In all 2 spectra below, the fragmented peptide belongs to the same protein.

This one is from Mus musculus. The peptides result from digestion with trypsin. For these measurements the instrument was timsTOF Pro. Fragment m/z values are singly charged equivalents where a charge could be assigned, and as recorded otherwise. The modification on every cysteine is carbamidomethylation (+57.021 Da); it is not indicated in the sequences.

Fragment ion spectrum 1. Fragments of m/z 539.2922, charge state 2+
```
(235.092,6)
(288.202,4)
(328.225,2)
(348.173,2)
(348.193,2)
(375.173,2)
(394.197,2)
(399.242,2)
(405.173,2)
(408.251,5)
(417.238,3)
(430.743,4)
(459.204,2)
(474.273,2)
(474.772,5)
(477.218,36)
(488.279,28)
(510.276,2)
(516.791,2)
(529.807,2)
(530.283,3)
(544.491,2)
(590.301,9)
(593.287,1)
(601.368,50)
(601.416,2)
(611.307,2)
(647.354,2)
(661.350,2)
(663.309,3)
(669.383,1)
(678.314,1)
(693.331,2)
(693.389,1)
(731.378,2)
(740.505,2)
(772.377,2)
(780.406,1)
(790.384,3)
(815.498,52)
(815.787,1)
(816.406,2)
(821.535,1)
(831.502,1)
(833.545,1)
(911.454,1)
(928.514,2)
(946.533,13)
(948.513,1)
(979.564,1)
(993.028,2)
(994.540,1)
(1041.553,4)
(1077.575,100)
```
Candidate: MMK[hydroxyisobutyryl]IAEIR [0.90]
Explained peaks:
288.202	y2
417.238	y3
488.279	y4
601.368	y5
815.498	y6
408.251	y6++
946.533	y7
477.218	b3
590.301	b4
790.384	b6
928.514	y7-H2O
459.204	b3-H2O
772.377	b6-H2O
235.092	a2
530.283	precursor-H2O++
1077.575	precursor

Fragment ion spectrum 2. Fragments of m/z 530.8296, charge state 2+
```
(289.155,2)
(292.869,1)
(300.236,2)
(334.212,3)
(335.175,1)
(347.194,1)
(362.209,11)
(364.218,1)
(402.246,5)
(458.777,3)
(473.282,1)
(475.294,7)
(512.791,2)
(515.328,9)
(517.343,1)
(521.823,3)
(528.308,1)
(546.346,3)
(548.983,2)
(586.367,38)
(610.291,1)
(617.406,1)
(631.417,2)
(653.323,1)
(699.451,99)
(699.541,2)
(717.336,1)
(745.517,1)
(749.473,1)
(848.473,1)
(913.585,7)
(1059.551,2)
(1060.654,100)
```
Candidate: FK[hydroxyisobutyryl]LALINR [0.90]
Explained peaks:
402.246	y3
515.328	y4
586.367	y5
699.451	y6
913.585	y7
362.209	b2
475.294	b3
334.212	a2
521.823	precursor-H2O++
1060.654	precursor

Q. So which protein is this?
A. Coatomer subunit alpha (Copa, Q8CIE6).

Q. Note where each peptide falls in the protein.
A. FKLALINR (599-606), MMKIAEIR (719-726).

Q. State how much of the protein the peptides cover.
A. Coverage = 16/1224 residues = 1%.